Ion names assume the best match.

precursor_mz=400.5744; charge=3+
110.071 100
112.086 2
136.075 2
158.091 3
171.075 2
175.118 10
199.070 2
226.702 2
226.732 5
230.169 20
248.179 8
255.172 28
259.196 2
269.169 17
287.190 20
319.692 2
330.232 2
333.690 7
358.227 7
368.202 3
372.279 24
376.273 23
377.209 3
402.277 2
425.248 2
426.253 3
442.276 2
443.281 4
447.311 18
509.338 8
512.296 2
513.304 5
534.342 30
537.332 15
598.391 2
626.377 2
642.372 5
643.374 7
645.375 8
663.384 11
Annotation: 376.273 is y1; 447.311 is y2; 534.342 is y3; 663.384 is y4; 287.190 is b1; 537.332 is b3; 269.169 is b3^2+; 333.690 is b4^2+; 377.209 is b5^2+; 645.375 is y4-H2O; 368.202 is b5-H2O^2+; 259.196 is a1; 372.279 is a2; 509.338 is a3; 110.071 is imm(H); 230.169 is cleaved tag
Proposed sequence: [TMT6plex]-GLHESAK[TMT6plex] (confident)
Mods: a TMT 6/10/11-plex tag on the N-terminus and a TMT 6/10/11-plex tag on K7
Chemical formula: C47[13C]8H92N12[15N]2O15
Monoisotopic mass: 1198.7076 Da
Mass error: -5.2 ppm
Explained intensity: 74%
Protein's organism: Arabidopsis thaliana
Neutral mass: 1198.701 Da

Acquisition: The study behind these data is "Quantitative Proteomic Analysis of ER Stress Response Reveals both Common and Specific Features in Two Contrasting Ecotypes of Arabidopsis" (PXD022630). The sample analysed here came from Arabidopsis thaliana. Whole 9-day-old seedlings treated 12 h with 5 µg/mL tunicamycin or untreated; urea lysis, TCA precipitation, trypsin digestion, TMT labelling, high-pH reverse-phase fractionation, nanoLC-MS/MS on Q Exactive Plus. Conditions of this sample: material: whole seedlings. Protein digestion was performed with trypsin. The experiment used HCD for fragmentation.